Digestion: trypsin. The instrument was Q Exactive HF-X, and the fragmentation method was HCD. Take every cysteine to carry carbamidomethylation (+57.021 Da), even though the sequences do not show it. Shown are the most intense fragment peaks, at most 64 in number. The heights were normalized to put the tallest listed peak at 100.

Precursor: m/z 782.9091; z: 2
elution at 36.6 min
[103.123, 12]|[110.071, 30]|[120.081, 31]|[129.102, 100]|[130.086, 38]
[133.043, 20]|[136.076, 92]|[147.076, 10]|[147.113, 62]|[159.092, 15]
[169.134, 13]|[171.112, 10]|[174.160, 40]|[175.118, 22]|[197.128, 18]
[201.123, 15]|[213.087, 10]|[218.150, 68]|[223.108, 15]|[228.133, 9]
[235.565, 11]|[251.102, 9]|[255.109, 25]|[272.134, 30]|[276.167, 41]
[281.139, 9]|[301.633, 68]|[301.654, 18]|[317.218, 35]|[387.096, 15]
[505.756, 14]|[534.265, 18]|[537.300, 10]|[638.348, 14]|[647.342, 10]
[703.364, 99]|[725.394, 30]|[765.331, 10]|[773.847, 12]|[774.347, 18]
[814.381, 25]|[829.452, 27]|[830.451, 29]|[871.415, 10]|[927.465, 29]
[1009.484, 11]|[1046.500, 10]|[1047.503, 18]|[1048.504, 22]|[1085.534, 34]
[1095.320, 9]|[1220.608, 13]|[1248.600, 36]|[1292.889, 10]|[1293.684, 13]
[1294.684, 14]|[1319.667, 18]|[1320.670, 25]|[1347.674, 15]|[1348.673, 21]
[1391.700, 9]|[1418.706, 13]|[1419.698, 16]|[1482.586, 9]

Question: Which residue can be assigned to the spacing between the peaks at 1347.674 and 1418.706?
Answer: Observed 71.032, residue mass 71.037, matched to alanine (A).

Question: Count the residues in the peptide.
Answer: It has 14 residues.

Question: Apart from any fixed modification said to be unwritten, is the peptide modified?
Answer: The answer is no.

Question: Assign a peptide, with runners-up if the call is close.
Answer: DRPASTWLTGYVAK
Certainty: 0.99

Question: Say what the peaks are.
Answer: y1-H2O+ = 129.10; y1-NH3+ = 130.09; Y immonium = 136.08; y1+ = 147.11; W immonium = 159.09; int(VA) = 171.11; y2-NH3+ = 201.12; y2+ = 218.15; b2-NH3+ = 255.11; b2+ = 272.13; y3+ = 317.22; b9-H2O++ = 505.76; b10-H2O++ = 534.27; y5+ = 537.30; y6+ = 638.35; y12++ = 647.34; y13++ = 725.39; b7+ = 814.38; b8+ = 927.47; b10+ = 1085.53; a11+ = 1220.61; b11+ = 1248.60; y12+ = 1293.68; y12+ isotope = 1294.68; a12+ = 1319.67; a12+ isotope = 1320.67; b12+ = 1347.67; b12+ isotope = 1348.67; b13+ = 1418.71; b13+ isotope = 1419.70